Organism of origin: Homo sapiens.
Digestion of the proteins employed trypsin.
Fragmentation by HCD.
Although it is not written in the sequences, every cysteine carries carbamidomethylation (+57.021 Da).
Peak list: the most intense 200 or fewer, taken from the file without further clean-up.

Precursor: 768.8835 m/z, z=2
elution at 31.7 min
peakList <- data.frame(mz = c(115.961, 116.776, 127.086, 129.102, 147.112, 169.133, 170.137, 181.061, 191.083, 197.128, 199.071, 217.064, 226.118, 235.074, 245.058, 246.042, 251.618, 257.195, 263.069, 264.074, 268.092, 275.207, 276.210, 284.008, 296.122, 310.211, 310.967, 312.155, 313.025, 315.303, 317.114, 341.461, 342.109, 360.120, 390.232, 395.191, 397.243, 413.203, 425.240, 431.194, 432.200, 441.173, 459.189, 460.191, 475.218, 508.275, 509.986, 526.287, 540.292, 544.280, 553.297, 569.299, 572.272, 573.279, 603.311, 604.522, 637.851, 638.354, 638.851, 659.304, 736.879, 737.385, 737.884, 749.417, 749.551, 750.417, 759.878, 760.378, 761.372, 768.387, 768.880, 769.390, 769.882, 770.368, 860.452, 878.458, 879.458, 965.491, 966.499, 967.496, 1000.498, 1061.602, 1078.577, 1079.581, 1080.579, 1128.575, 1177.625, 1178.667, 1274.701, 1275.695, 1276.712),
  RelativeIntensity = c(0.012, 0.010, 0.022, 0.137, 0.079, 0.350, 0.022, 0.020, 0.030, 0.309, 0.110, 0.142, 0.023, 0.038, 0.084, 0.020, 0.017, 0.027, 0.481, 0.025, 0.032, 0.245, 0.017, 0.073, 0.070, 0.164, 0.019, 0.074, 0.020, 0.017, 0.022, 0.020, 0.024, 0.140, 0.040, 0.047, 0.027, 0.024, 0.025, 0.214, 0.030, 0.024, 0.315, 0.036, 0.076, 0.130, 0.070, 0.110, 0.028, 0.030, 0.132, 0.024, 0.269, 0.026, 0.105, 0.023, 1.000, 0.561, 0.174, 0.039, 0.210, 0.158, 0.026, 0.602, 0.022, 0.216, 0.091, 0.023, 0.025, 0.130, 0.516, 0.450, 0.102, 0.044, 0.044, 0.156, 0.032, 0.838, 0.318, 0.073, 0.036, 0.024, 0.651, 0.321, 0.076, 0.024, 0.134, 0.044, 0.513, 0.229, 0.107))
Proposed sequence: M(ox)DPVLSEPVYDKK (0.99)
PTMs: oxidation on M1
Chemical formula: C68H109N15O23S
Calculated monoisotopic mass: 1535.7541 Da
Error: -1.1 ppm
Share of listed intensity explained: 86%
Annotation: 147.112 [y1 +K] | 275.207 [y2 +K] | 390.232 [y3 +D] | 553.297 [y4 +Y] | 749.417 [y6 +PV] | 878.458 [y7 +E] | 965.491 [y8 +S] | 1078.577 [y9 +L] | 1274.701 [y11 +PV] | 637.851 [y11^2] | 263.069 [b2 +M(ox)D] | 360.120 [b3 +P] | 459.189 [b4 +V] | 572.272 [b5 +L] | 659.304 [b6 +S] | 129.102 [y1-18] | 257.195 [y2-18] | 860.452 [y7-18] | 199.071 [b2-64] | 245.058 [b2-18] | 296.122 [b3-64] | 342.109 [b3-18] | 395.191 [b4-64] | 508.275 [b5-64] | 235.074 [a2] | 431.194 [a4] | 544.280 [a5] | 736.879 [p-64^2] | 759.878 [p-18^2] | 768.880 [p^2] | 169.133 [internal PV-28] | 197.128 [internal PV] | 310.211 [internal PVL] | 312.155 [internal DPV] | 397.243 [internal PVLS] | 413.203 [internal SEPV] | 425.240 [internal DPVL] | 475.218 [internal PVYD] | 526.287 [internal PVLSE] | 603.311 [internal PVYDK] | 170.137 [internal PV-28 iso1] | 264.074 [b2 iso1] | 276.210 [y2 iso1] | 432.200 [a4 iso1] | 460.191 [b4 iso1] | 573.279 [b5 iso1] | 638.354 [y11^2 iso1] | 638.851 [y11^2 iso2] | 737.385 [p-64^2 iso1] | 737.884 [p-64^2 iso2] | 750.417 [y6 iso1] | 760.378 [p-18^2 iso1] | 879.458 [y7 iso1] | 966.499 [y8 iso1] | 967.496 [y8 iso2] | 1079.581 [y9 iso1] | 1080.579 [y9 iso2] | 1275.695 [y11 iso1]